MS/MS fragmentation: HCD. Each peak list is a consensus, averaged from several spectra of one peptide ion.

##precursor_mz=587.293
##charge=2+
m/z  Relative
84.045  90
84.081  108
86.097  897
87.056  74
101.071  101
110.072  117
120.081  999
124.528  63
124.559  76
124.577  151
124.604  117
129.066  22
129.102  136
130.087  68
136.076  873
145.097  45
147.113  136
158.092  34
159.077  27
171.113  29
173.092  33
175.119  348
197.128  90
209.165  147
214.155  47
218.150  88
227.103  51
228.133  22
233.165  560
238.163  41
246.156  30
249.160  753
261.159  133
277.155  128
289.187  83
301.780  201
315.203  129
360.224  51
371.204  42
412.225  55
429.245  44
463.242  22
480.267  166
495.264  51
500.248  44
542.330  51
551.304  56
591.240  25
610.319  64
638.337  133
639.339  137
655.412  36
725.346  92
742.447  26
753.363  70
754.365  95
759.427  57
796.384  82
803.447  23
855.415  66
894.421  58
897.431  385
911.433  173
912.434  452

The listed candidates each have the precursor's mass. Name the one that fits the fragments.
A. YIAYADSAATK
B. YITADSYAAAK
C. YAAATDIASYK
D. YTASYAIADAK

Choice B, YITADSYAAAK. The matched b and y ions number 4 for A, 9 for B, 1 for C and 2 for D.

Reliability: 99%
Matched peaks: y1 at 147.113; y2 at 218.150; y3 at 289.187; y4 at 360.224; y6 at 610.319; y7 at 725.346; y8 at 796.384; y9 at 897.431; b2 at 277.155; y1-18 at 129.102; y1-17 at 130.087; a2 at 249.160; imm. K-17 at 84.081; imm. L/I at 86.097; imm. Y at 136.076